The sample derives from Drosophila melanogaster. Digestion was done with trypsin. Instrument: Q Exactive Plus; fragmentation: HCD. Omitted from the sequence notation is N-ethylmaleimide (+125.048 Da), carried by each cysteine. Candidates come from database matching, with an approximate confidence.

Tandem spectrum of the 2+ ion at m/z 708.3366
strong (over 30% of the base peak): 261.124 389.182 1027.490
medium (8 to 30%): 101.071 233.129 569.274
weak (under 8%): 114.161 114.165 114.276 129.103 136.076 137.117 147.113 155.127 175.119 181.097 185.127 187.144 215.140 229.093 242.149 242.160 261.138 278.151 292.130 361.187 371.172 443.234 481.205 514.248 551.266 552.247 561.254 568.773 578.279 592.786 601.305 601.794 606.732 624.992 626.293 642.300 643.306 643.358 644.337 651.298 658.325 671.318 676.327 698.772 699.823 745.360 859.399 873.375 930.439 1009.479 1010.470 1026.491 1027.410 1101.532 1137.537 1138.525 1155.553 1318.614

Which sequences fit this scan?
PYQPANSGGTSGGSK[+8.0142] (99%)

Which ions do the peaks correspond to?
{"y1": 155.127, "y2": 242.160, "y5": 443.234, "y7": 601.305, "y8": 658.325, "y9": 745.360, "y10": 859.399, "y11": 930.439, "y12": 1027.490, "y12++": 514.248, "y13": 1155.553, "y13++": 578.279, "y14": 1318.614, "b2": 261.124, "b3": 389.182, "b6": 671.318, "y1-H2O": 137.117, "y12-H2O": 1009.479, "y12-NH3": 1010.470, "y13-H2O": 1137.537, "y13-NH3": 1138.525, "y13-H2O++": 569.274, "y14-NH3++": 651.298, "b3-H2O": 371.172, "a2": 233.129, "a3": 361.187, "parent-NH3++": 699.823, "YQ internal": 292.130, "Q immonium": 101.071, "Y immonium": 136.076}